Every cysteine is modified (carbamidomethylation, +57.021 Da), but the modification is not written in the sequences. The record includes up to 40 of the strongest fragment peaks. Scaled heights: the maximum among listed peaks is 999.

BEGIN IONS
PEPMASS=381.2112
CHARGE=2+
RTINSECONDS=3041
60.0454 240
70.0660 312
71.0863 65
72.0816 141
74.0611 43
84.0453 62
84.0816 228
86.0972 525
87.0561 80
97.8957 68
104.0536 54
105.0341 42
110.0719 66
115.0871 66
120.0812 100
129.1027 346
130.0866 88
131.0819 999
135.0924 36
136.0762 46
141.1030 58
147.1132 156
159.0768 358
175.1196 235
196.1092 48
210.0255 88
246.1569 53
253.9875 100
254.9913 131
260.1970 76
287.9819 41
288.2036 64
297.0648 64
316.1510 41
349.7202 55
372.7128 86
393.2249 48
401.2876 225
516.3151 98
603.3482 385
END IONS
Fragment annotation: 175.1196: y1, 288.2036: y2, 401.2876: y3, 516.3151: y4, 603.3482: y5, 159.0768: b2, 60.0454: a1, 131.0819: a2, 316.1510: internal-SDL, 86.0972: Imm-L/I
Putative peptide: SASDLLR [0.99]
Modified residues: none
Molecular formula: C31H56N10O12
Precursor mass error: -0.1 ppm
Intensity explained: 53%
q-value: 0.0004
Neutral mass: 760.408 Da

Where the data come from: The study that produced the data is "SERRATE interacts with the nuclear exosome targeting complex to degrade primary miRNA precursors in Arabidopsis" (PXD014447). The sample was taken from Arabidopsis thaliana. The sample was digested using trypsin. Acquisition instrument: Q Exactive.